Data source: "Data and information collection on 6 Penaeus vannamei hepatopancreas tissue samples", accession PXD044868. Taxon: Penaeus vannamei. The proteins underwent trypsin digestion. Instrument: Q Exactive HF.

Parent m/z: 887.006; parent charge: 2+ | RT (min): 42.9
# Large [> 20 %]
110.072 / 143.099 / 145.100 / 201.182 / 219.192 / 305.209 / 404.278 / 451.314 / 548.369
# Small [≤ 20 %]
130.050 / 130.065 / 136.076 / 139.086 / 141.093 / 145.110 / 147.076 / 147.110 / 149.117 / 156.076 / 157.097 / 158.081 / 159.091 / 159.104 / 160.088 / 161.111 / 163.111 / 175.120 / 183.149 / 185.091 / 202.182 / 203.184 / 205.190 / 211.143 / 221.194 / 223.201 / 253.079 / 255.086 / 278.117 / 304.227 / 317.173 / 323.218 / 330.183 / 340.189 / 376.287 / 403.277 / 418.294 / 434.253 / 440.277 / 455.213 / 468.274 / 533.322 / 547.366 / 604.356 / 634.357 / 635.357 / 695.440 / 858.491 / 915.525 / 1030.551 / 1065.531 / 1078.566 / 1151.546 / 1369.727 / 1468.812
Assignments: y1+ (451.314); y2+ (548.369); y3+ (695.440); y6+ (1030.551); y9+ (1369.727); b1+ (404.278); b5+ (858.491); b6+ (915.525); b7+ (1078.566); a1+ (376.287); internal PIED (455.213); imm Y (136.076); cleaved tag (305.209)
Sequence: [iTRAQ8plex]-VPIEDGYFPK[iTRAQ8plex] (0.99)
Modified residues: an iTRAQ 8-plex tag on the N-terminus and an iTRAQ 8-plex tag on K10; Matched intensity: 39%; Bond coverage: 7 of 9; Precursor neutral mass: 1771.997 Da; Residues whose order the peaks leave open: P2-E4